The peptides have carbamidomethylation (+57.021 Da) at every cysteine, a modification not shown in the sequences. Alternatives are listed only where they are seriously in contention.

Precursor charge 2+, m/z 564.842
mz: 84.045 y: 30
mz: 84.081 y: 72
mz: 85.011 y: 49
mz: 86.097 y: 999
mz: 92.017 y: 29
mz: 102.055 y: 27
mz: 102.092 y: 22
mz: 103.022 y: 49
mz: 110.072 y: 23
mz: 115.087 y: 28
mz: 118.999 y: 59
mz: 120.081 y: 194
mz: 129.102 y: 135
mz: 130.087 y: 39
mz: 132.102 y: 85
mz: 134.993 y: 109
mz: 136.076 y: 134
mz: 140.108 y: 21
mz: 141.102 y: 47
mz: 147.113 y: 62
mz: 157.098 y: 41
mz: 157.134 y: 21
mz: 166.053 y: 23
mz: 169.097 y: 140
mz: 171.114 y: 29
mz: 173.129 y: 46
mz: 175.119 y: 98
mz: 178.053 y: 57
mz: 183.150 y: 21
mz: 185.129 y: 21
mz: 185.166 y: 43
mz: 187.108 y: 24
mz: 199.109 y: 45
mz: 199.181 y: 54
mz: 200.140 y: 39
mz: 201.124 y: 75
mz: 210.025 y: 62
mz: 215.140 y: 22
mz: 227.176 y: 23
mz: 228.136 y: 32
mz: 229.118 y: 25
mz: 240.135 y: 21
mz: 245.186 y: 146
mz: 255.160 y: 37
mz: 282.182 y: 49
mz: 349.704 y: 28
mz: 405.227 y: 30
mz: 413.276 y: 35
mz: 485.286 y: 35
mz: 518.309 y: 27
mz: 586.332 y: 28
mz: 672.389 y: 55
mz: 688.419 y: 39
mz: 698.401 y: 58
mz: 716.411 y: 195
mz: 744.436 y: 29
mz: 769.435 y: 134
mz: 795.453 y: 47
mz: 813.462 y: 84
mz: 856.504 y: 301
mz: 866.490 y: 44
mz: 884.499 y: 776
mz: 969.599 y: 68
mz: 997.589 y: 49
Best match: FTRLPTPAIL (confidence 99%)
Modified residues: none; Elemental formula: C54H89N13O13; Calculated monoisotopic mass: 1127.6703 Da; Cleavages seen: 6 of 9; Source protein: tRNA (guanine-N(7)-)-methyltransferase (TRM8, Q12009); Residues: 277-286; Organism: Saccharomyces cerevisiae; Stretches of unproven order: F1-R3, P5-T6
Peak annotations:
y1 +L: 132.102
y2 +I: 245.186
y4 +PA: 413.276
b3 +FTR: 405.227
b4 +L: 518.309
b6 +PT: 716.411
b7 +P: 813.462
b8 +A: 884.499
b9 +I: 997.589
y2-H2O: 227.176
b6-H2O: 698.401
b6-H2O²⁺: 349.704
b7-H2O: 795.453
b8-H2O: 866.490
a6: 688.419
a8: 856.504
int PA-CO: 141.102
int AI-CO: 157.134
int PA: 169.097
int PT-CO: 171.114
int AI: 185.129
int PT: 199.109
int PAI: 282.182
L/I immonium: 86.097
F immonium: 120.081

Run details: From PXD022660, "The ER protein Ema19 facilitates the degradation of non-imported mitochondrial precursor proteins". The study's record names Chlamydomonas reinhardtii and Saccharomyces cerevisiae. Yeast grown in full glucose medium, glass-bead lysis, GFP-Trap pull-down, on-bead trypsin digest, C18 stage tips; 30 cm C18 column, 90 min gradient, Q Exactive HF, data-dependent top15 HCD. Sample conditions: material: cell lysate; medium: full medium with 2% glucose; extract: GFP-Trap co-immunoprecipitation, on-bead tryptic digest. Protease used: trypsin. Data were collected on Q Exactive HF. Fragment peaks have been charge-reduced to 1+ wherever their charge could be determined.